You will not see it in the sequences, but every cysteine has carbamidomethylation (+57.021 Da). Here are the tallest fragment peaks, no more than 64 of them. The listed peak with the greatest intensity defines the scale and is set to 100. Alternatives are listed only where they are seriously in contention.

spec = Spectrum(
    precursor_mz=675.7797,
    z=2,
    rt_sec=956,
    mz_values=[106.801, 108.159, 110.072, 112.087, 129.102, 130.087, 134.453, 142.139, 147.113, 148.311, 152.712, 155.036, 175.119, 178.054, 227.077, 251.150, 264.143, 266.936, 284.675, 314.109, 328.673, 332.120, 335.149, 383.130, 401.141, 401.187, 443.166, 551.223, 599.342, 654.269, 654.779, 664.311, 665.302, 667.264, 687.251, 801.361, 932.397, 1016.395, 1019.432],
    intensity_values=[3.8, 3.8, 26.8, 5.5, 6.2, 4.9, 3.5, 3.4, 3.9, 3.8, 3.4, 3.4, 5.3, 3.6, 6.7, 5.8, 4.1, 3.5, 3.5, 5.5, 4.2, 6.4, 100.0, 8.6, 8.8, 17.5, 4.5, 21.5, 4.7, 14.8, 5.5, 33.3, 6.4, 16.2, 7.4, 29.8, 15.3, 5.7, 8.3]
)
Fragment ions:
- imm(H), 110.072
- imm(R-NH3), 112.087
- y_1, 175.119
- b_2-H2O, 227.077
- int. HI, 251.150
- b_3-H2O, 314.109
- b_3, 332.120
- y_2, 335.149
- b_4-H2O, 401.141
- y_6++, 401.187
- y_4, 551.223
- y_5, 664.311
- precursor-NH3++, 667.264
- b_6, 687.251
- y_6, 801.361
- y_7, 932.397
- b_9, 1016.395
- y_8, 1019.432
Best candidate: [Carbamyl]-SNSSMHITDCR, 90%
Modifications: carbamylation on the N-terminus
Monoisotopic mass: 1349.5452 Da
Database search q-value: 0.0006
Protein: Ribonuclease pancreatic (RNASE1, P07998)
Species: Homo sapiens
Neutral mass: 1349.545 Da

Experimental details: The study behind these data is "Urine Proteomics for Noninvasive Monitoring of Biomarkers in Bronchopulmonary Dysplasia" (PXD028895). The material is from Homo sapiens. Sample conditions: material: urine; time: within 72 hours of birth; extract: MStern Blotting tryptic digest. Digestion was done with trypsin. Peptides were fragmented with HCD and the spectra were recorded on Q Exactive.